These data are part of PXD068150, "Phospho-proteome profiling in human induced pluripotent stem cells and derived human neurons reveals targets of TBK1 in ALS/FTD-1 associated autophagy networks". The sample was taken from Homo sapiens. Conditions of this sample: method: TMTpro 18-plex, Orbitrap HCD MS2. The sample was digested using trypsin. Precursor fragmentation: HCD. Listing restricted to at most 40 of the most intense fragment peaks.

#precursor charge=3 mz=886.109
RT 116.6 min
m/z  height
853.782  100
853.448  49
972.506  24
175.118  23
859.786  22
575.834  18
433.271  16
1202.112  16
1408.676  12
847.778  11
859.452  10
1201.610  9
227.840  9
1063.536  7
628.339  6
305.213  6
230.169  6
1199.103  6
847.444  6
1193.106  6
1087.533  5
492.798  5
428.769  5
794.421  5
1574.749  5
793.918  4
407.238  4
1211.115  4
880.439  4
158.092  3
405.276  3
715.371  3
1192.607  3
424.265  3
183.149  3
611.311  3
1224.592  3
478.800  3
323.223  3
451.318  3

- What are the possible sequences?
  [+304.2071]-QPGLRQPS[+79.9663]PSHDGSLSPLQDR
Certainty: 99%

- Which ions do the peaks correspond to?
  y1 175.12, y5 628.34, y6 715.37, y9 972.51, y10 1087.53, y11 1224.59, y13 1408.68, b1 433.27, b5²⁺ 428.77, b6²⁺ 492.80, y1-NH3 158.09, y5-NH3 611.31, y15-H3PO4 1574.75, b8-H3PO4²⁺ 575.83, b12-H3PO4²⁺ 793.92, b20-H3PO4²⁺ 1192.61, a1 405.28, parent-H3PO4³⁺ 853.45, parent-NH3³⁺ 880.44, int. PGLR 424.27, intact tag 305.21, b12-H3PO4²⁺ iso1 794.42, parent-H3PO4³⁺ iso1 853.78, b20-H3PO4²⁺ iso1 1193.11

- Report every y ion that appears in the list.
  y1, y5, y6, y9, y10, y11 and y13.

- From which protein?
  Protein phosphatase 1 regulatory subunit 14A (PPP1R14A, Q96A00), residues 121 to 141.